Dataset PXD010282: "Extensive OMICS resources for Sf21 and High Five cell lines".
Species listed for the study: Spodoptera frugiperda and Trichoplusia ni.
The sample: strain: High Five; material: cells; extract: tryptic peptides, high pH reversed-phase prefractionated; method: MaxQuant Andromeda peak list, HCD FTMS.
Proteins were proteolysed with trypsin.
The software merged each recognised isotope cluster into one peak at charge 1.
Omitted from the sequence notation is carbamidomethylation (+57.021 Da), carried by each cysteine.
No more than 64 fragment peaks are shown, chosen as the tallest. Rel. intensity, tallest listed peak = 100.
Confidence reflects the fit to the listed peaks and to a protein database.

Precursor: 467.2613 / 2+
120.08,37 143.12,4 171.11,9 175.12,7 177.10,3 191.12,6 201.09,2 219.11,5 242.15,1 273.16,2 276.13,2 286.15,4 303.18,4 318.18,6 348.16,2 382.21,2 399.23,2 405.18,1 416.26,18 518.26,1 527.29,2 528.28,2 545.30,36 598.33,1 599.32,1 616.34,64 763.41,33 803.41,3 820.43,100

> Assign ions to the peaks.
120.08 = imm F; 143.12 = a2; 171.11 = b2; 175.12 = y1; 191.12 = int(FA-28); 201.09 = int(AE); 219.11 = int(FA); 242.15 = int(LQ); 276.13 = int(GFA); 286.15 = y2-17; 303.18 = y2; 318.18 = b3; 348.16 = int(FAE); 382.21 = y6^2; 399.23 = y3-17; 405.18 = int(GFAE); 416.26 = y3; 518.26 = b5; 527.29 = y4-18; 528.28 = y4-17; 545.30 = y4; 598.33 = y5-18; 616.34 = y5; 763.41 = y6; 803.41 = y7-17; 820.43 = y7

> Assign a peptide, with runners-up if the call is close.
1. LGFAELQR, probability 0.99